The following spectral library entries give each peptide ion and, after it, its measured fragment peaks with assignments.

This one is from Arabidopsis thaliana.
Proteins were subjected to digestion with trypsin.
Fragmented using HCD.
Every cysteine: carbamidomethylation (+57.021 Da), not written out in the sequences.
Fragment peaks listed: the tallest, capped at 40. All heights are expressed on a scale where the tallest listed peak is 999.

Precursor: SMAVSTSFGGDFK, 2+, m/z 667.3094
120.081	60	imm. F
129.065	61	?
129.102	130	y(1)-H2O+
136.075	84	?
143.081	247	?
143.117	73	?
147.113	73	y(1)+
171.112	54	?
175.119	82	?
178.218	999	?
178.238	529	?
178.250	47	?
191.085	291	a(2)+
219.080	352	b(2)+
229.154	56	?
235.107	47	?
260.139	98	?
272.071	51	?
288.135	56	?
290.117	299	b(3)+
294.181	103	y(2)+
377.147	68	internal-FGGD
466.231	86	y(4)+
502.773	111	?
508.288	92	?
523.251	99	y(5)+
541.310	77	?
621.367	74	?
643.412	71	?
670.318	84	y(6)+
714.449	80	?
734.461	53	?
757.350	122	y(7)+
858.396	63	y(8)+
868.421	110	?
945.429	325	y(9)+
974.456	53	?
1044.510	87	?
1045.499	81	?
1115.531	97	y(11)+
Confidence in the match: 99%

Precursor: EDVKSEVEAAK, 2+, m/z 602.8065
129.102	501	y(1)-H2O+
130.086	81	y(1)-NH3+
136.075	161	?
147.112	150	y(1)+
178.212	198	?
178.231	999	?
185.932	22	?
196.404	22	?
200.139	23	y(2)-H2O+
217.082	62	a(2)+
218.150	91	y(2)+
227.066	55	b(2)-H2O+
228.171	33	internal-VK
229.117	32	internal-EV
245.076	149	b(2)+
265.117	46	?
289.187	82	y(3)+
293.114	30	?
298.140	30	?
300.607	22	?
344.146	33	b(3)+
361.435	23	?
418.226	41	y(4)+
422.724	31	y(8)-NH3++
431.238	101	y(8)++
445.193	29	internal-SEVE
480.771	48	y(9)++
517.301	47	y(5)+
541.263	27	b(5)-H2O+
573.290	31	?
593.806	56	precursor-H2O++
644.330	45	?
647.340	32	?
659.264	26	?
715.362	33	y(7)-H2O+
733.373	364	y(7)+
769.365	30	b(7)-H2O+
861.466	187	y(8)+
916.419	29	b(8)+
960.547	29	y(9)+
Confidence in the match: 99%